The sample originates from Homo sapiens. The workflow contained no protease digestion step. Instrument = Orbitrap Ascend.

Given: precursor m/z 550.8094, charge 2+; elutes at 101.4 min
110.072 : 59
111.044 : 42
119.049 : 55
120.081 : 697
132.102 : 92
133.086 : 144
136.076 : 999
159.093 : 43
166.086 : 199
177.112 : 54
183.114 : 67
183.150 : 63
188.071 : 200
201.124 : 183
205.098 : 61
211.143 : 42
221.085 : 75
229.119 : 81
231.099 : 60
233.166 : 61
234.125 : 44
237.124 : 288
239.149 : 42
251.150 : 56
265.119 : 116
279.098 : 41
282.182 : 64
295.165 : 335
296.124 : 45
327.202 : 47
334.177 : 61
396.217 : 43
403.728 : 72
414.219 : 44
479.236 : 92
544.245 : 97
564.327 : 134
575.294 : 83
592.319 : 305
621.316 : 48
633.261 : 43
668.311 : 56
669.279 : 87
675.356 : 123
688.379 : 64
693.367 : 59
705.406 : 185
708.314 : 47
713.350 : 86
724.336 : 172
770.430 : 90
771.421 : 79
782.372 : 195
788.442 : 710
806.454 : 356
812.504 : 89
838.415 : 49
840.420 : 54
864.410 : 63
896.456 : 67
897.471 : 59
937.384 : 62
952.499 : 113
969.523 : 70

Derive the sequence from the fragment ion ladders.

From precursor m/z 550.8094 and charge 2+, the neutral mass comes to 1099.604 Da.

Here is the y series, read from the C-terminus and starting from water plus a proton (19.018):
y1 132.102: +113.084 = L/I
y2 295.165: +163.063 = Y
y3 396.217: +101.052 = T
Subtracting the last y ion from MH+: 704.39 = a gap, not read here

The b series is read from the N-terminus and starts from a proton (1.007):
b2 251.150: +250.143 = possibly H + L/I
b4 479.236: +228.086 = possibly M + P, or N + N
b5 592.319: +113.083 = L/I
b6 705.406: +113.087 = L/I
b7 806.454: +101.048 = T
b8 969.523: +163.069 = Y
Last b ion to MH+ minus water: 113.08 = L/I

Reading, N- to C-terminus: [250.143 Da][228.086 Da]LLTYL (unresolved stretches are given as masses). I and L are not distinguished.

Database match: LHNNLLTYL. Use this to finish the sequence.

250.143 = LH (calculated 250.143)
228.086 = NN (calculated 228.086)
Total: 1099.603 Da calculated, 1099.604 Da from the precursor.

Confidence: 0.99
Annotated peaks: 136.076 = imm(Y); 788.442 = b7-H2O; 806.454 = b7; 295.165 = y2; 592.319 = b5; 237.124 = internal-TY-CO; 705.406 = b6; 564.327 = a5; 265.119 = internal-TY; 952.499 = b8-NH3; 479.236 = b4; 132.102 = y1; 575.294 = b5-NH3; 403.728 = b7++; 969.523 = b8; 688.379 = b6-NH3; 110.072 = imm(H); 251.150 = b2; 396.217 = y3